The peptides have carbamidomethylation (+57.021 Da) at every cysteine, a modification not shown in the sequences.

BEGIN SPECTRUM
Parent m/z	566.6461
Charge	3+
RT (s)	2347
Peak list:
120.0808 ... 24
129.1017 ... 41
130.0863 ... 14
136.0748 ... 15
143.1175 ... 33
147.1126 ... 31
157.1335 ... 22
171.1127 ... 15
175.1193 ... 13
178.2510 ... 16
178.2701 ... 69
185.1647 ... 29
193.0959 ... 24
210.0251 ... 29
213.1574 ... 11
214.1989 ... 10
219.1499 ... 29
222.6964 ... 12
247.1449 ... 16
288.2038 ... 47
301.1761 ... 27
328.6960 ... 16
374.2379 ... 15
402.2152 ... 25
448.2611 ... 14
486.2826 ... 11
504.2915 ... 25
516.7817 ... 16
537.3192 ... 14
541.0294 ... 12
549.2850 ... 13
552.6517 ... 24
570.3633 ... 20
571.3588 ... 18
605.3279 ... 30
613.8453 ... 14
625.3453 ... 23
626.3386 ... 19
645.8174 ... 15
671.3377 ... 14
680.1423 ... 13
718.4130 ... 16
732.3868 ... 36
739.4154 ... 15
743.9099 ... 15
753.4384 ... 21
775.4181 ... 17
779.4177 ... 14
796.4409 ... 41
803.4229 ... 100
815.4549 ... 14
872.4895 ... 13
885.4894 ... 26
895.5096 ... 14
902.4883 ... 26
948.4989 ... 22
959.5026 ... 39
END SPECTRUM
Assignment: ALRYPMAVGLNK(+43.01)GHK
Est. probability: 80%
Next best: something unlisted, probability 20%
Neutral mass: 1696.916 Da
Labelled peaks: y1-H2O 129.1017 | y1-NH3 130.0863 | immonium Y 136.0748 | y1 147.1126 | a2 157.1335 | b5(2+) 301.1761 | b7(2+) 402.2152 | y8(2+) 448.2611 | b4-H2O 486.2826 | b4 504.2915 | y5 626.3386 | b6 732.3868 | y6 739.4154 | y7-NH3 779.4177 | y7 796.4409 | b7 803.4229 | y8 895.5096 | b8 902.4883 | b9 959.5026

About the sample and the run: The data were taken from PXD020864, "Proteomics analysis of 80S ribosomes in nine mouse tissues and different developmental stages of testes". The sample was taken from Mus musculus. Sample details: material: liver; time: adult; extract: 80S ribosome (monosome) proteins. The protease used was trypsin. Tandem mass spectra were obtained on Orbitrap Fusion Lumos by means of HCD fragmentation.